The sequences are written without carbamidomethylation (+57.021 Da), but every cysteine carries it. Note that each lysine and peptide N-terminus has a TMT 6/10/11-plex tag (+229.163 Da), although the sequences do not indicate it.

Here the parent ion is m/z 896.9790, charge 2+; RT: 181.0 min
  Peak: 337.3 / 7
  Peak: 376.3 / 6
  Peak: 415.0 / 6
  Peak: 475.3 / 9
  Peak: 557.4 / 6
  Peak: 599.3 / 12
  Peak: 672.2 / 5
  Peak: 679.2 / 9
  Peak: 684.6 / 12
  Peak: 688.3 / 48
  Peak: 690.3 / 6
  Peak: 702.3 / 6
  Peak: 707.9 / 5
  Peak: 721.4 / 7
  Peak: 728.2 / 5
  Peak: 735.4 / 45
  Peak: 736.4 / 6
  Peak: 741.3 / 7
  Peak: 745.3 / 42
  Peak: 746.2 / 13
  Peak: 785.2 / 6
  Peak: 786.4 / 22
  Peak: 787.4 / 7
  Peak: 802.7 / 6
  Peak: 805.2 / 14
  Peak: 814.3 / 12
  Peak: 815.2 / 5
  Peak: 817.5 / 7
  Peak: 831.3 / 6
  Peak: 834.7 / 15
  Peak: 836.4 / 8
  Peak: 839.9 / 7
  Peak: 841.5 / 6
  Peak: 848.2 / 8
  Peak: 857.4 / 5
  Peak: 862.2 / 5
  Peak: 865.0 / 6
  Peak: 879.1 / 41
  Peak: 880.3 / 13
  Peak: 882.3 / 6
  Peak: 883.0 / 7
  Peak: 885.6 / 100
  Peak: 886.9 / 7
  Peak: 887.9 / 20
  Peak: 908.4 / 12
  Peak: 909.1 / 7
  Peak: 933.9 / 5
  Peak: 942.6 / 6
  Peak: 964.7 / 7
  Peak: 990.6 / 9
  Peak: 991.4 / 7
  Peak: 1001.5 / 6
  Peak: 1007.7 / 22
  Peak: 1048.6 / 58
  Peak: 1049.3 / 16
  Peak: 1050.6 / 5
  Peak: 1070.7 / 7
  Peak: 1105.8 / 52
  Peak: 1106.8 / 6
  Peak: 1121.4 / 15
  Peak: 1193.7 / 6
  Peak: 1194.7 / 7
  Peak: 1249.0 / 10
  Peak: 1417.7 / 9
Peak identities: y_7 = 688.3 | y_8 +G = 745.3 | y_9 +Y = 908.4 | y_10 +V = 1007.7 | y_11 +W = 1193.7 | b_5 = 786.4 | b_6 +V = 885.6 | b_7 +Y = 1048.6 | b_8 +G = 1105.8 | a_6 = 857.4 | parent-H2O++ = 887.9 | y_8 isotope = 746.2 | b_5 isotope = 787.4 | b_8 isotope = 1106.8
Sequence: AADLWVYGPPGLSAF (high)
Modified residues: only the fixed ones | Molecular formula: C84[13C]4H126N17[15N]O22 | Share of listed intensity explained: 47% | Cleavages seen: 5 of 14 | From protein: Zinc phosphodiesterase ELAC protein 1 (PAPYR_7160, A0ABQ8UGS1) | Location: 83-97 | Observed mass: 1791.943 Da

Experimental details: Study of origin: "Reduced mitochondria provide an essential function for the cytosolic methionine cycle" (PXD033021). The sample was prepared from Paratrimastix pyriformis. Proteins were digested with trypsin. How were the spectra acquired? On Orbitrap Fusion, using CID. MS2 resolution: low (0.5 m/z tolerance).